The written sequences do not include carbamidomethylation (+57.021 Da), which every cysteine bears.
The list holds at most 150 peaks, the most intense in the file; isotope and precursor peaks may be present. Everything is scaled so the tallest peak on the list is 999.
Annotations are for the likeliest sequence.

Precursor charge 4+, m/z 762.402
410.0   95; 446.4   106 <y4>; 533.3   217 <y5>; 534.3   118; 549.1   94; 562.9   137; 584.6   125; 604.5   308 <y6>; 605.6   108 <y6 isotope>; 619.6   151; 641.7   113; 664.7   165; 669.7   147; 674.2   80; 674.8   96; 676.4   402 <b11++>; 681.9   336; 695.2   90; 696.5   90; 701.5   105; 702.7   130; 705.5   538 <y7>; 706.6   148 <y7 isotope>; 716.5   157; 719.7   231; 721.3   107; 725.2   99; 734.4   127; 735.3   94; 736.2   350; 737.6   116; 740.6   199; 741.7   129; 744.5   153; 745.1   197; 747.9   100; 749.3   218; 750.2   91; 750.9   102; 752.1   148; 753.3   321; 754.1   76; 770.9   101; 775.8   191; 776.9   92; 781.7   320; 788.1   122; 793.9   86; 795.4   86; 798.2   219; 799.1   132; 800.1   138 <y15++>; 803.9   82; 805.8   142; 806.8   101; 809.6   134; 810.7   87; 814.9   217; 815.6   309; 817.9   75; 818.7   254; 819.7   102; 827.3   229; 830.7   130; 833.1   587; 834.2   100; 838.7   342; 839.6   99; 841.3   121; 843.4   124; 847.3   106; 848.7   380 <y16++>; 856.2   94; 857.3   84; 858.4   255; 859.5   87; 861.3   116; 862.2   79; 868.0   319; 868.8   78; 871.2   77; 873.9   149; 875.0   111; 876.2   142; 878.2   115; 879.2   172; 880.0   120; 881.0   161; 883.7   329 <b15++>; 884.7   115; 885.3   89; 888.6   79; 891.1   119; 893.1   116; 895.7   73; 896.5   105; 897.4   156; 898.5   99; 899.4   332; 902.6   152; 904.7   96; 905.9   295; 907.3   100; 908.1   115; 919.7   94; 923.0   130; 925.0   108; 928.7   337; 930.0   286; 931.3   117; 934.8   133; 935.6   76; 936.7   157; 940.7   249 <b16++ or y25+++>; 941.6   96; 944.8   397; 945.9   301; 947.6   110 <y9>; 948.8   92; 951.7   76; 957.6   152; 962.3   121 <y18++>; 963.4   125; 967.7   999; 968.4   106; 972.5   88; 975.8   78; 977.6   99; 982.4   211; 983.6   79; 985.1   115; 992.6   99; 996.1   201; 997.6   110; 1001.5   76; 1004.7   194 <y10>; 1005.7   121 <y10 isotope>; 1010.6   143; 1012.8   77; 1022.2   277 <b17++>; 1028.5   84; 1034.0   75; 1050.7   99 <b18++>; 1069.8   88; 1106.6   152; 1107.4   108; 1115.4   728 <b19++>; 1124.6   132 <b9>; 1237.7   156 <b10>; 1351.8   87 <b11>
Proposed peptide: INQELEHFLINPFGLNYGEITASSLVK
Posterior probability: 99%
Elemental formula: C140H216N34O42; Calculated monoisotopic mass: 3045.5811 Da; Intensity explained: 20%; Bond coverage: 12 of 26; Stretches of unproven order: I1-L9, F13-L15, N16-Y17, S24-K27

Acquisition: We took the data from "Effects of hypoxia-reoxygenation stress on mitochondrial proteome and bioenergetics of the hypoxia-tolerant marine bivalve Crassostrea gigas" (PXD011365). Origin (species): Magallana gigas. Experimental condition: material: gill mitochondria; extract: phosphoprotein-enriched mitochondrial proteins. Digestion of the proteins employed trypsin. Fragment tolerance: 0.5 m/z.